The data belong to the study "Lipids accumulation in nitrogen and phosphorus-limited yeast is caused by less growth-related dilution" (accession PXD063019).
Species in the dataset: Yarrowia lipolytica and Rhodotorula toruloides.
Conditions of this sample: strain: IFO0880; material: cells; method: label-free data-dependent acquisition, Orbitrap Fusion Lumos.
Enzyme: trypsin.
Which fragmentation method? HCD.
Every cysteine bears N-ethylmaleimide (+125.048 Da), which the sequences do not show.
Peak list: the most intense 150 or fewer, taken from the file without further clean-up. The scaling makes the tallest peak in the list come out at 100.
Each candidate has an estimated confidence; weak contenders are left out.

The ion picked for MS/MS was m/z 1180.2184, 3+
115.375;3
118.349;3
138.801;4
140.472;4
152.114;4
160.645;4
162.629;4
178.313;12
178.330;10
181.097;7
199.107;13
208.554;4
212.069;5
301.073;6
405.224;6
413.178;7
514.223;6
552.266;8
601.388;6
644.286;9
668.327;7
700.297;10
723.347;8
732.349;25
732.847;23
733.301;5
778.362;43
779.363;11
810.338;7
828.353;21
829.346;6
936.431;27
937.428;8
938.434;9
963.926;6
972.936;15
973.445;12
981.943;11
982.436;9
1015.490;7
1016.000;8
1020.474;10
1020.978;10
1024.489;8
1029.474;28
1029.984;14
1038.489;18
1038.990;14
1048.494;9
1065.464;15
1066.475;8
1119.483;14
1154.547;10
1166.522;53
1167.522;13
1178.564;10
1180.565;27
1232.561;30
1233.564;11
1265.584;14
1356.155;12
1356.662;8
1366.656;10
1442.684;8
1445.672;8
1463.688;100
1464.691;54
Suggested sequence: TSH(+15.99)ATGEQPGHIPLGSSSDSLPTVTEGTPEFEEK
Est. probability: 0.70
Observed mass: 3537.633 Da
Annotation:
1463.688: y13
1464.691: y13 iso1
1166.522: y10
778.362: y6
1232.561: b12
1029.474: b21-H2O++
936.431: y8
732.349: y13++
732.847: y13++ iso1
828.353: b8
1038.489: b21++
972.936: b20-H2O++
1065.464: y9
1265.584: y11
1029.984: b21-H2O++ iso1
1119.483: b11
1038.990: b21++ iso1
1167.522: y10 iso1
199.107: int PT
973.445: b20-H2O++ iso1
1356.155: y26++
1233.564: b12 iso1
981.943: b20++
779.363: y6 iso1
1366.656: y12
1020.474: y19++
1020.978: y19++ iso1
700.297: b7
1178.564: b24-NH3++
938.434: b19++
1445.672: y13-H2O
552.266: y4
1066.475: y9 iso1
1356.662: y26++ iso1
1442.684: b14
937.428: y8 iso1
723.347: y13-H2O++
181.097: int PT-H2O
413.178: b4
810.338: b8-H2O
405.224: int PGHI
514.223: b5